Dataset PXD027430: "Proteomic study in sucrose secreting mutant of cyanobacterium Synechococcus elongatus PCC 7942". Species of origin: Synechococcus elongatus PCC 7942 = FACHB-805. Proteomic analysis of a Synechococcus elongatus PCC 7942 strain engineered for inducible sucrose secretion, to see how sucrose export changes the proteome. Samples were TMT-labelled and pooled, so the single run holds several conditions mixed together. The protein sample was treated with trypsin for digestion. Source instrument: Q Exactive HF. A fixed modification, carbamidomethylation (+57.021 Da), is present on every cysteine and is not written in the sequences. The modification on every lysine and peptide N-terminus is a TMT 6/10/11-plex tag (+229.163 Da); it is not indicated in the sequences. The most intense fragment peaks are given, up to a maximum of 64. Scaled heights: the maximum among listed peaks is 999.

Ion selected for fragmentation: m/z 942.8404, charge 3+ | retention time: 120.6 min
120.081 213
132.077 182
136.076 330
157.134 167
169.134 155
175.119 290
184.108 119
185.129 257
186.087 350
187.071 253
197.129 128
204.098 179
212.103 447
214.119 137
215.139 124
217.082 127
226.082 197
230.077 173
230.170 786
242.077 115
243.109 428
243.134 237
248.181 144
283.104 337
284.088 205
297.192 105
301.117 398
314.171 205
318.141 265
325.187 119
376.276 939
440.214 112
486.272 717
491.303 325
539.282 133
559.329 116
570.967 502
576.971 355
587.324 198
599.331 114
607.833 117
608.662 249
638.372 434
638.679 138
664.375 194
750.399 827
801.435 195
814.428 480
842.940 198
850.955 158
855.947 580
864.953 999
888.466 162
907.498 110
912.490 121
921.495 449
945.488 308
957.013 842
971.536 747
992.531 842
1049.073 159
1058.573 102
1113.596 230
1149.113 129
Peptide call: EIDRLN[Deamidated]GVSIGDQTIAALEALVNQG [0.98]
Mods: deamidation on N6 | Calculated monoisotopic mass: 2825.4974 Da | Mass error: +0.7 ppm | Share of listed intensity explained: 60% | Bonds covered: 15 of 24 | Organism: Synechococcus elongatus | Neutral mass: 2825.499 Da
Matched peaks:
120.081 213 n/a
132.077 182 n/a
136.076 330 n/a
157.134 167 internal IA-CO
169.134 155 n/a
175.119 290 n/a
184.108 119 n/a
185.129 257 internal IA
186.087 350 y2-H2O
187.071 253 y2-NH3
197.129 128 internal TI-H2O
204.098 179 y2
212.103 447 n/a
214.119 137 internal VN
215.139 124 internal TI
217.082 127 n/a
226.082 197 n/a
230.077 173 n/a
230.170 786 cleaved tag
242.077 115 n/a
243.109 428 internal NQ
243.134 237 internal LE
248.181 144 n/a
283.104 337 n/a
284.088 205 n/a
297.192 105 n/a
301.117 398 y3-NH3
314.171 205 internal ALE
318.141 265 y3
325.187 119 n/a
376.276 939 n/a
440.214 112 n/a
486.272 717 b6 2+
491.303 325 n/a
539.282 133 n/a
559.329 116 a3
570.967 502 n/a
576.971 355 n/a
587.324 198 b3
599.331 114 n/a
607.833 117 b9 2+
608.662 249 n/a
638.372 434 n/a
638.679 138 n/a
664.375 194 b10 2+
750.399 827 b12 2+
801.435 195 n/a
814.428 480 b13 2+
842.940 198 n/a
850.955 158 n/a
855.947 580 b14-H2O 2+
864.953 999 b14 2+
888.466 162 n/a
907.498 110 n/a
912.490 121 b15-H2O 2+
921.495 449 b15 2+
945.488 308 n/a
957.013 842 b16 2+
971.536 747 b6
992.531 842 b17 2+
1049.073 159 b18 2+
1058.573 102 n/a
1113.596 230 b19 2+
1149.113 129 b20 2+